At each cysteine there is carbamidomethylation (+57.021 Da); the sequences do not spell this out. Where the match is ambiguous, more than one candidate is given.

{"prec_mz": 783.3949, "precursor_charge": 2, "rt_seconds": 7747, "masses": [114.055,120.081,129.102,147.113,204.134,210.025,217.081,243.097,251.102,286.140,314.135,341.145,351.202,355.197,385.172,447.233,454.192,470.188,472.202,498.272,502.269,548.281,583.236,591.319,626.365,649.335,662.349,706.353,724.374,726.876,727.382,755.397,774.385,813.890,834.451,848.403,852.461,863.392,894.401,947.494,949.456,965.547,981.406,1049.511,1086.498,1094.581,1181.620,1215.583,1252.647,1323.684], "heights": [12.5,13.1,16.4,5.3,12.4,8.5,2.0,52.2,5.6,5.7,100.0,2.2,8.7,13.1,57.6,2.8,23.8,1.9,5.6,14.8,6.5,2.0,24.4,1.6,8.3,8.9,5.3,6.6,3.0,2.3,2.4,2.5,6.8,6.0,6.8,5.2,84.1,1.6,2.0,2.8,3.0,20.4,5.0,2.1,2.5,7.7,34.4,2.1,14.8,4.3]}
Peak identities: 147.113 = y1, 204.134 = y2, 351.202 = y3, 498.272 = y4, 626.365 = y5, 755.397 = y6, 852.461 = y7, 965.547 = y8, 1094.581 = y9, 1181.620 = y10, 591.319 = y10++, 1252.647 = y11, 1323.684 = y12, 662.349 = y12++, 726.876 = y13++, 114.055 = b1, 243.097 = b2, 314.135 = b3, 385.172 = b4, 472.202 = b5, 1215.583 = b11, 129.102 = y1-H2O, 834.451 = y7-H2O, 454.192 = b5-H2O, 583.236 = b6-H2O, 286.140 = a3, 774.385 = precursor-H2O++, 217.081 = int. SE, 355.197 = int. PEK, 502.269 = int. PEKF, 649.335 = int. PEKFF, 706.353 = int. PEKFFG, 120.081 = F immonium, 727.382 = y13++ iso1
Likeliest peptide: (+42.01)-AEAASEIPEKFFGK
Est. probability: 99%
Other possibilities: -
PTMs: acetylation on the N-terminus
Monoisotopic mass: 1564.7773 Da
Precursor error: -1.3 ppm
Bonds covered: 13 of 13
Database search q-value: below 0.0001
Species: Caenorhabditis elegans
Measured neutral mass: 1564.775 Da
Residues the ladder does not order: none

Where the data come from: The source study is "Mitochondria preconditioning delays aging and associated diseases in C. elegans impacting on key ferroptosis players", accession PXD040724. The sample analysed here came from Caenorhabditis elegans. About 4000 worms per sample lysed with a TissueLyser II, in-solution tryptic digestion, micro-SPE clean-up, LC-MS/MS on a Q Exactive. Experimental condition: material: whole worms; extract: tryptic digest of worm lysate. Digest: trypsin. Mass spectrometer used: Q Exactive.